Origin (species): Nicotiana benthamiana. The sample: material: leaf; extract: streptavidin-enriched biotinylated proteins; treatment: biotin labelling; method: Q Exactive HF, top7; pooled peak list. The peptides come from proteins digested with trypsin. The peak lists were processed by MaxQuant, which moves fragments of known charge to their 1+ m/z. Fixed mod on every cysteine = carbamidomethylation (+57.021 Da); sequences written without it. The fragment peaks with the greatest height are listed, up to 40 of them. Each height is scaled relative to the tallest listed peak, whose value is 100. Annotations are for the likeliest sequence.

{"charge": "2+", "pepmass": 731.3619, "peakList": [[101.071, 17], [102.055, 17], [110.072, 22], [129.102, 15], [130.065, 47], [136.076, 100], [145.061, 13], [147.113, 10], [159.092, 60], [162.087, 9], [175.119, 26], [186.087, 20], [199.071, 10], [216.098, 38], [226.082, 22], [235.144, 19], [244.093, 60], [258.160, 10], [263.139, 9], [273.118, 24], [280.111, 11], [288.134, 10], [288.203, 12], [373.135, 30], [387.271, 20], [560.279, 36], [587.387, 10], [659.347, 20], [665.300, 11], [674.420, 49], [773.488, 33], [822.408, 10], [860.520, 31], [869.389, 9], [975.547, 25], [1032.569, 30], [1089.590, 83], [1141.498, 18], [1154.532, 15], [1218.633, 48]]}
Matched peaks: 175.12 y1 +R, 288.20 y2 +L, 387.27 y3 +V, 587.39 y5 +TV, 674.42 y6 +S, 773.49 y7 +V, 860.52 y8 +S, 975.55 y9 +N[Deamidated], 1032.57 y10 +G, 1089.59 y11 +G, 1218.63 y12 +E, 244.09 b2 +NE, 373.14 b3 +E, 226.08 b2-H2O, 216.10 a2, 102.06 imm(E)
Peptide matches:
1. NEEGGN[Deamidated]SVSTVVLR, probability 99%
Molecular formula: C59H100N18O25; Calculated mass: 1460.7107 Da; Intensity explained: 50%; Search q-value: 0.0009; Neutral mass: 1460.709 Da; Stretches of unproven order: N1-E2, T10-V11